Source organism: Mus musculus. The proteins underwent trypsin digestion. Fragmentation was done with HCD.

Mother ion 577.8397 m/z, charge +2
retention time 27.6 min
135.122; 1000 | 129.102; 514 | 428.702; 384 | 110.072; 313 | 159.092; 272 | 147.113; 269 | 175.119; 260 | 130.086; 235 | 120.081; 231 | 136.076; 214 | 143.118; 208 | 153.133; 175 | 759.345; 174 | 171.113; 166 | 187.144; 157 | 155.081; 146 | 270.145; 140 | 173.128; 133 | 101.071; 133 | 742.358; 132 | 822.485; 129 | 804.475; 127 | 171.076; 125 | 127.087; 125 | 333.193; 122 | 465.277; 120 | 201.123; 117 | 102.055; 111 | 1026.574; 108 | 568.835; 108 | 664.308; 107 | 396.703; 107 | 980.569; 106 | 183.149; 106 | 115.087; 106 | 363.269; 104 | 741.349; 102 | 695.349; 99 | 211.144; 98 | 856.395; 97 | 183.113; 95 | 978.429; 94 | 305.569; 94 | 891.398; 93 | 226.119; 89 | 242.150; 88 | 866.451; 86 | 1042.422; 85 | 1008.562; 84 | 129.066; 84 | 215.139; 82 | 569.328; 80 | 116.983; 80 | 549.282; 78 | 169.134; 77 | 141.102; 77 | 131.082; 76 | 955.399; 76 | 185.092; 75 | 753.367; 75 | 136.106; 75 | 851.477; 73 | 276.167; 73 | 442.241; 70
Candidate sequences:
1. KPRPELTWK [tentative, 60%]
2. other [tentative, 40%]
What each peak is:
135.122; 1000 = n/a | 129.102; 514 = y1-H2O | 428.702; 384 = n/a | 110.072; 313 = n/a | 159.092; 272 = imm W | 147.113; 269 = y1 | 175.119; 260 = n/a | 130.086; 235 = y1-NH3 | 120.081; 231 = n/a | 136.076; 214 = n/a | 143.118; 208 = n/a | 153.133; 175 = n/a | 759.345; 174 = n/a | 171.113; 166 = n/a | 187.144; 157 = n/a | 155.081; 146 = n/a | 270.145; 140 = n/a | 173.128; 133 = n/a | 101.071; 133 = n/a | 742.358; 132 = n/a | 822.485; 129 = b7 | 804.475; 127 = b7-H2O | 171.076; 125 = n/a | 127.087; 125 = n/a | 333.193; 122 = y2 | 465.277; 120 = n/a | 201.123; 117 = n/a | 102.055; 111 = imm E | 1026.574; 108 = y8 | 568.835; 108 = precursor-H2O++ | 664.308; 107 = n/a | 396.703; 107 = n/a | 980.569; 106 = a8 | 183.149; 106 = n/a | 115.087; 106 = n/a | 363.269; 104 = n/a | 741.349; 102 = n/a | 695.349; 99 = n/a | 211.144; 98 = n/a | 856.395; 97 = n/a | 183.113; 95 = n/a | 978.429; 94 = n/a | 305.569; 94 = n/a | 891.398; 93 = n/a | 226.119; 89 = n/a | 242.150; 88 = n/a | 866.451; 86 = n/a | 1042.422; 85 = n/a | 1008.562; 84 = b8 | 129.066; 84 = n/a | 215.139; 82 = n/a | 569.328; 80 = precursor-NH3++ | 116.983; 80 = n/a | 549.282; 78 = n/a | 169.134; 77 = n/a | 141.102; 77 = n/a | 131.082; 76 = n/a | 955.399; 76 = n/a | 185.092; 75 = n/a | 753.367; 75 = n/a | 136.106; 75 = n/a | 851.477; 73 = n/a | 276.167; 73 = n/a | 442.241; 70 = n/a